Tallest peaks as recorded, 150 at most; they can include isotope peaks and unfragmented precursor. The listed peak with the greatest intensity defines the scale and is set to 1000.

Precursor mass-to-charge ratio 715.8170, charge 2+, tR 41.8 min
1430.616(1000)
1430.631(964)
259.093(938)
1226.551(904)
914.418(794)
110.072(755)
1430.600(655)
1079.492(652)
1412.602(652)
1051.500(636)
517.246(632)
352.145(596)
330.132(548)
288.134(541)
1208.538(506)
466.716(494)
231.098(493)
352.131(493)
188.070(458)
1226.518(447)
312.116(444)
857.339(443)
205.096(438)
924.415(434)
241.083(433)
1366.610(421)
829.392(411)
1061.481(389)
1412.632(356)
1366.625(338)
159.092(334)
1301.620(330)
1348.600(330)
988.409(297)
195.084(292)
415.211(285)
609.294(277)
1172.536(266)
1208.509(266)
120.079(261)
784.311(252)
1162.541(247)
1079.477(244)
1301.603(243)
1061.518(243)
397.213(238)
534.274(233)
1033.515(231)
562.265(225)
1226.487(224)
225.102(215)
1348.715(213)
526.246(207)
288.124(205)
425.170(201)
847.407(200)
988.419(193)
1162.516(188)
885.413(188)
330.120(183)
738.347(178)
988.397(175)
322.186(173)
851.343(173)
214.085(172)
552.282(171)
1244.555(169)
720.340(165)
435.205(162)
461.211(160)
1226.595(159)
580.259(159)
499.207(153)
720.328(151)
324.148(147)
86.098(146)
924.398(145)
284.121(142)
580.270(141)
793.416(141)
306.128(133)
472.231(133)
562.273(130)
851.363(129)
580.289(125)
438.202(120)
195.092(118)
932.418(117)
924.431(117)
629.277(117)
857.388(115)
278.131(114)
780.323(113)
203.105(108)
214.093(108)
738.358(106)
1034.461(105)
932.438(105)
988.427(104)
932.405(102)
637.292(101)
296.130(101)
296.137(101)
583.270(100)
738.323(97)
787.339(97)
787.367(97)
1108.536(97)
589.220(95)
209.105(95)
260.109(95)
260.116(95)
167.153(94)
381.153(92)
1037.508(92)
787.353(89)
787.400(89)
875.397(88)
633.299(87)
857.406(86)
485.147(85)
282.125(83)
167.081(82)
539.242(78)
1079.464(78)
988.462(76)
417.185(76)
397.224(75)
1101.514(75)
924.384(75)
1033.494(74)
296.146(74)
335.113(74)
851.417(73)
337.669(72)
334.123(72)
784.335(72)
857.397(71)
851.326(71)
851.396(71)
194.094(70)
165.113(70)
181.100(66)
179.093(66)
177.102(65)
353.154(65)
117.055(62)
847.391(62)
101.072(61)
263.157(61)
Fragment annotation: {"86.098": "immonium L/I", "110.072": "immonium H", "120.079": "immonium F", "159.092": "immonium W", "205.096": "y1", "231.098": "a2", "241.083": "b2-H2O", "259.093": "b2", "288.134": "y2-CH4SO", "296.137": "HAS internal", "312.116": "b3-H2O", "322.186": "ALH internal", "330.132": "b3", "334.123": "y2-H2O", "352.131": "y2", "353.154": "ASHG internal", "435.205": "y3-CH4SO", "438.202": "b8^2+", "466.716": "b9^2+", "499.207": "y3", "552.282": "a5", "562.265": "b5-H2O", "580.270": "b5", "633.299": "b6-H2O", "720.328": "b7-H2O", "738.347": "b7", "780.323": "y6", "787.353": "y7-CH4SO", "847.407": "a8", "851.343": "y7", "857.388": "b8-H2O", "875.397": "b8", "914.418": "b9-H2O", "924.415": "y8-CH4SO", "932.418": "b9", "988.409": "y8", "1051.500": "a10", "1061.481": "b10-H2O", "1079.492": "b10", "1101.514": "y9", "1108.536": "y10-CH4SO", "1172.536": "y10", "1208.509": "b11-H2O", "1226.518": "b11", "1430.616": "p"}
Putative IDs:
1. EEALHASHGFM[Oxidation]W: secure, 99%
Modifications: oxidation on M11
Chemical formula: C64H87N17O19S
Monoisotopic mass: 1429.6085 Da
Precursor error: +7.7 ppm
Bond coverage: 10 of 11
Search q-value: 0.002
Precursor neutral mass: 1429.619 Da

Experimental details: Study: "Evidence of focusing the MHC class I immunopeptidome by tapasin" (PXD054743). In terms of species, the sample is from Homo sapiens. The study asks whether the peptide-editing chaperone tapasin focuses the MHC class I peptide repertoire toward high-affinity ligands. MHC class I peptides were eluted from 721.220 cells engineered to express tapasin and one of three closely related allomorphs: HLA-B*44:02 (tapasin dependent), HLA-B*44:05 (tapasin independent) or HLA-B*44:05 W147A (tapasin dependent). The peptides of each line were fractionated into pools and analysed by mass spectrometry. Sample details: strain: LCL 721.220; material: B-lymphoblast cell line; genotype: HLA-B*44:02 with tapasin; extract: MHC class I immunoaffinity purified peptides, acid eluted; fraction: 5. These peptides were analyzed without prior protease digestion. Data were collected on TripleTOF 5600.